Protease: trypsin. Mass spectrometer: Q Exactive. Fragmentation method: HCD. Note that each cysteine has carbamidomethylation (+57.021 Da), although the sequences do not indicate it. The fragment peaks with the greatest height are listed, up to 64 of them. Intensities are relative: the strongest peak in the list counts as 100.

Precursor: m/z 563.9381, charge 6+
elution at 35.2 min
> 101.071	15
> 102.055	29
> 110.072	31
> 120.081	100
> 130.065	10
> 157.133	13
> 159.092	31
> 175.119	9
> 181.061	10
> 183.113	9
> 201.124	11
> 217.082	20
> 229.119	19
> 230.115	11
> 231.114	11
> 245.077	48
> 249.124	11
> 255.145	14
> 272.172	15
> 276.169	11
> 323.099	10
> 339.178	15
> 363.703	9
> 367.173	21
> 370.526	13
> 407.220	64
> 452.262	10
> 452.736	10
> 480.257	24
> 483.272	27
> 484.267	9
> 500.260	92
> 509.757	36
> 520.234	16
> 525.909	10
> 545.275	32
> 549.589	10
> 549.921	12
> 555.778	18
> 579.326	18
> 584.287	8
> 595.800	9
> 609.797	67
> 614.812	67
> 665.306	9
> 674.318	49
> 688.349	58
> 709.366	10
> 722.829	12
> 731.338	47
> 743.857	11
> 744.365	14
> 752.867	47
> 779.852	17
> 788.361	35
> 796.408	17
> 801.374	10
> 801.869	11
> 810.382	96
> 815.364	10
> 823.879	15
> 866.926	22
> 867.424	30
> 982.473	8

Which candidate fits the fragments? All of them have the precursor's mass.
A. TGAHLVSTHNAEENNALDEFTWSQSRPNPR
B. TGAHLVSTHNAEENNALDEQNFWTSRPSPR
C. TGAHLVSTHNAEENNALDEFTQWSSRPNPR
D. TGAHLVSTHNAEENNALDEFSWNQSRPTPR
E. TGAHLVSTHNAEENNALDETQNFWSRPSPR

C, peptide TGAHLVSTHNAEENNALDEFTQWSSRPNPR.

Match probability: 0.99
Assignments: {"imm(F)": 120.08, "y13²⁺": 810.38, "y8²⁺": 500.26, "b12²⁺": 609.80, "y10²⁺": 614.81, "y7²⁺": 407.22, "y11²⁺": 688.35, "b13²⁺": 674.32, "internal DE": 245.08, "y12²⁺": 752.87, "b14²⁺": 731.34, "b10²⁺": 509.76, "b15²⁺": 788.36, "b11²⁺": 545.28, "imm(H)": 110.07, "imm(W)": 159.09, "y14²⁺+i": 867.42, "imm(E)": 102.06, "y4": 483.27, "b5": 480.26, "y14²⁺": 866.93, "b4": 367.17, "internal DE-CO": 217.08, "internal LD": 229.12, "y9-NH3²⁺": 555.78, "b6": 579.33, "y7-NH3": 796.41, "b15-NH3²⁺": 779.85, "y2": 272.17, "b16²⁺": 823.88, "imm(Q)": 101.07, "a4": 339.18, "y12-H2O²⁺+i": 744.37, "y2-NH3": 255.15, "b14-NH3²⁺": 722.83, "b16³⁺+i": 549.92, "internal LD-CO": 201.12, "internal FT": 249.12, "y13-NH3²⁺": 801.87, "b3": 230.12, "internal FT-H2O": 231.11, "y12-H2O²⁺": 743.86, "b15³⁺": 525.91, "b9²⁺": 452.74, "b16³⁺": 549.59, "a5": 452.26, "b16-NH3²⁺": 815.36, "y13-H2O²⁺": 801.37, "b13-H2O²⁺": 665.31, "y6²⁺": 363.70, "y1": 175.12}